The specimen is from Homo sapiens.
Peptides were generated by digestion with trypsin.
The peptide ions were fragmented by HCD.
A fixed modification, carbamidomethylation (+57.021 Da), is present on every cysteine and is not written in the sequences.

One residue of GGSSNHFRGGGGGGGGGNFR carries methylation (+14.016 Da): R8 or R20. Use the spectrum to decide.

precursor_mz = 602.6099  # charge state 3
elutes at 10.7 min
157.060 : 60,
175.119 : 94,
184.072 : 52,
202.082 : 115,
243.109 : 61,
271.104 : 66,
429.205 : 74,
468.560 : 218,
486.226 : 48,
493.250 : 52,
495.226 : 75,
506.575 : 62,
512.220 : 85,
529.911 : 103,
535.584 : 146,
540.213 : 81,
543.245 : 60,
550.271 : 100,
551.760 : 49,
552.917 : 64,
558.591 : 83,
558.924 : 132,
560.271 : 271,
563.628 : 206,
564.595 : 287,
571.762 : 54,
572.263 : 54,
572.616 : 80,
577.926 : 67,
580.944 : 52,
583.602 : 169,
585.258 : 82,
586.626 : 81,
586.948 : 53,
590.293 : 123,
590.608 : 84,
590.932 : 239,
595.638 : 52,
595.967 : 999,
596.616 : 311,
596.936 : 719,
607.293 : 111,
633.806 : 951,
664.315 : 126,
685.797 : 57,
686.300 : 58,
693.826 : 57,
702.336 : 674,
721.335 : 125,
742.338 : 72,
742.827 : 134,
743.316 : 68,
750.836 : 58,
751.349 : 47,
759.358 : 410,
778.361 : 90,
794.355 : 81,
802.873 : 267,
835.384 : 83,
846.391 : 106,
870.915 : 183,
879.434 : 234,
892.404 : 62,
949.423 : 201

Looking at y7 at 664.315, b18 2+ at 742.827 and y12 at 949.423, the match is with R8, not with R20. The modification is on R8: GGSSNHFR[Methyl]GGGGGGGGGNFR.

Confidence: very strong, 99%
Peaks accounted for: [(175.119, "y1"), (493.250, "y4"), (550.271, "y5"), (607.293, "y6"), (664.315, "y7"), (721.335, "y8"), (778.361, "y9"), (835.384, "y10"), (892.404, "y11"), (949.423, "y12"), (560.271, "y13 2+"), (633.806, "y14 2+"), (702.336, "y15 2+"), (759.358, "y16 2+"), (802.873, "y17 2+"), (535.584, "y17 3+"), (846.391, "y18 2+"), (564.595, "y18 3+"), (583.602, "y19 3+"), (202.082, "b3"), (540.213, "b6"), (429.205, "b8 2+"), (486.226, "b10 2+"), (543.245, "b12 2+"), (571.762, "b13 2+"), (685.797, "b17 2+"), (742.827, "b18 2+"), (551.760, "y13-NH3 2+"), (693.826, "y15-NH3 2+"), (750.836, "y16-NH3 2+"), (794.355, "y17-NH3 2+"), (184.072, "b3-H2O"), (271.104, "b4-H2O"), (512.220, "a6"), (596.616, "prec-H2O 3+"), (596.936, "prec-NH3 3+"), (572.263, "b13 2+ 13C"), (686.300, "b17 2+ 13C")]